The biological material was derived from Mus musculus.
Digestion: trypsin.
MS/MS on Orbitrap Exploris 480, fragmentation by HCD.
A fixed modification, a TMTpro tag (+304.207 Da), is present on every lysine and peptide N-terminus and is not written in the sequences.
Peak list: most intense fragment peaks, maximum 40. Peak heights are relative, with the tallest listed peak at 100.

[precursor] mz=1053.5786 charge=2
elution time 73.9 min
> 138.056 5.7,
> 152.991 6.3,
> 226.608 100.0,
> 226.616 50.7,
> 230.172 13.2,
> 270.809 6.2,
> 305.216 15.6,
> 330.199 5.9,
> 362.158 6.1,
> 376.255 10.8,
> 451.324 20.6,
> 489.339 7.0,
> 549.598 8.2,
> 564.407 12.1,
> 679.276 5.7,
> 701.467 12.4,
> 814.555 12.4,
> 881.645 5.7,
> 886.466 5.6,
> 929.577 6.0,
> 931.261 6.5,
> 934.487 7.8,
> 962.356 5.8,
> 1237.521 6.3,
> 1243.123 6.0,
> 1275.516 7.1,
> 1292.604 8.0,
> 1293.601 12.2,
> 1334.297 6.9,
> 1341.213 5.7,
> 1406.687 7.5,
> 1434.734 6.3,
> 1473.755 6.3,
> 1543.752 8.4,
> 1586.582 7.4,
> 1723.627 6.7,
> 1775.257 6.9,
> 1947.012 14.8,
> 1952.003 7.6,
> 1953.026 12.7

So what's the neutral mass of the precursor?
The expression (m/z − 1.00728) × 2 evaluates to 2105.143 Da.

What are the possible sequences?
ALSQDDQDDIHLK
Confidence in the match: 99%

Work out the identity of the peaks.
[(451.32, "y1"), (305.22, "tag ion"), (814.56, "y4"), (701.47, "y3"), (1293.60, "b9 iso1"), (564.41, "y2"), (376.26, "b1"), (1292.60, "b9"), (934.49, "b6"), (489.34, "b2"), (929.58, "y5")]

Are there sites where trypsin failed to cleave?
No, none.

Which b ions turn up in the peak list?
b1, b2, b6 and b9.